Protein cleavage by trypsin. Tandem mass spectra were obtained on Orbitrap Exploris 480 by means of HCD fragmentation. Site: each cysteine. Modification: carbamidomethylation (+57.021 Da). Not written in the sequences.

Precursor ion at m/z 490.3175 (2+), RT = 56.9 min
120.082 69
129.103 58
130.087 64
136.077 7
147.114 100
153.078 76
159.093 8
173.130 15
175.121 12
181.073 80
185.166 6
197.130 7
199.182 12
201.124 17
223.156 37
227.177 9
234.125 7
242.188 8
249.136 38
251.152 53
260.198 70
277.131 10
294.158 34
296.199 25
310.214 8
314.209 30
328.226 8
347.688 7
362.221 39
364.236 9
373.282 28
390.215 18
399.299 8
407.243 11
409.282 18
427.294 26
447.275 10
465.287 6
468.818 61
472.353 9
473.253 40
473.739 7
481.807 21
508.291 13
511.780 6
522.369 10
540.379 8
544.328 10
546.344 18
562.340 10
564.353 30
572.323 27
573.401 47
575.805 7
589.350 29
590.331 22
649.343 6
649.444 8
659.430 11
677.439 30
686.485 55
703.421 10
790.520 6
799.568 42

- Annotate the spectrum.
  y1 (147.114) | b1 (181.073) | a1 (153.078) | y2 (260.198) | y1-NH3 (130.087) | y1-H2O (129.103) | y6 (686.485) | y5 (573.401) | y7 (799.568) | b2 (294.158) | int LTV (314.209) | b5-H2O (589.350) | y3 (373.282) | int LLTV (427.294) | int LTV-H2O (296.199) | precursor-NH3++ (481.807) | int TV (201.124) | int TV-CO (173.130) | b4 (508.291) | int LL-CO (199.182) | b3 (407.243) | y4 (472.353) | int LL (227.177) | y2-H2O (242.188) | int LLT-H2O (310.214) | int LLT (328.226)

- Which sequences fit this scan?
  [Carbamyl]-HLLTVLLK - probable, 90%

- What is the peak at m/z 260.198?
  Assignment for m/z 260.198: y2, i.e. the last 2 residues (LK), charge 1+.

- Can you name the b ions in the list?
  b1, b2, b3 and b4.